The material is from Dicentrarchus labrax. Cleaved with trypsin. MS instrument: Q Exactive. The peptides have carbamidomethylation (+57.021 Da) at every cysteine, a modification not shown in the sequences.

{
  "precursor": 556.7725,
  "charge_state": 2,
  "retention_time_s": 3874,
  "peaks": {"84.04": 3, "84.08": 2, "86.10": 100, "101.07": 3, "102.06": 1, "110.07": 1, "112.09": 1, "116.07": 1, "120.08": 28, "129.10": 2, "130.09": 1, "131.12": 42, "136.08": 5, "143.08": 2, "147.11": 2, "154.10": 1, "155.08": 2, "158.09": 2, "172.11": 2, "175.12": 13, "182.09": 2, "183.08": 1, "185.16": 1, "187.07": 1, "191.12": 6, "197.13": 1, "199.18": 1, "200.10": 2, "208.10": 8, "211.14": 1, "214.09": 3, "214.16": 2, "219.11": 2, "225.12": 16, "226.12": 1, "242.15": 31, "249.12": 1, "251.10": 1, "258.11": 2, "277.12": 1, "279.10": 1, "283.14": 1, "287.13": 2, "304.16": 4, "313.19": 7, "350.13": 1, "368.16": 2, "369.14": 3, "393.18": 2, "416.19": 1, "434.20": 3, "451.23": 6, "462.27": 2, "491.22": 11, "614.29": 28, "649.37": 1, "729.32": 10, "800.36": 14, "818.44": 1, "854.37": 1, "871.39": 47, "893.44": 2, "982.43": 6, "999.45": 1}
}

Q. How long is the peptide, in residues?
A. 9 amino acid residues.

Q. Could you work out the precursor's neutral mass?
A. M = (m/z − 1.00728) × 2 = 1111.530 Da.

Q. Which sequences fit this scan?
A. LQAADYFER (prob. 99%)

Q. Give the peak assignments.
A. imm. L/I (86.10) | y7 (871.39) | b2 (242.15) | imm. F (120.08) | y4 (614.29) | b2-NH3 (225.12) | y6 (800.36) | y1 (175.12) | y8-H2O²⁺ (491.22) | y5 (729.32) | b3 (313.19) | y3 (451.23) | y8-NH3 (982.43) | imm. Y (136.08) | y2 (304.16) | imm. E-H2O (84.04) | imm. Q (101.07) | y3-NH3 (434.20) | a2 (214.16) | int(AAD) (258.11) | int(QA-CO) (172.11) | y1-NH3 (158.09) | y2-NH3 (287.13) | int(QA) (200.10) | int(AA) (143.08) | int(DY-CO) (251.10) | int(DY) (279.10) | int(FE) (277.12) | y8 (999.45) | int(AD) (187.07) | y7-NH3 (854.37) | imm. R-NH3 (112.09) | imm. E (102.06) | int(ADY) (350.13) | int(FE-CO) (249.12)

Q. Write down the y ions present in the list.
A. y1, y2, y3, y4, y5, y6, y7 and y8.

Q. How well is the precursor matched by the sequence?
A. theoretical_mz=556.7722; error=+0.6 ppm.

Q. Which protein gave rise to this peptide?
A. Interferon-induced protein with tetratricopeptide repeats 1-like (A0A8C4E7B8), residues 156 to 164 (other genes whose proteins hold it: 2).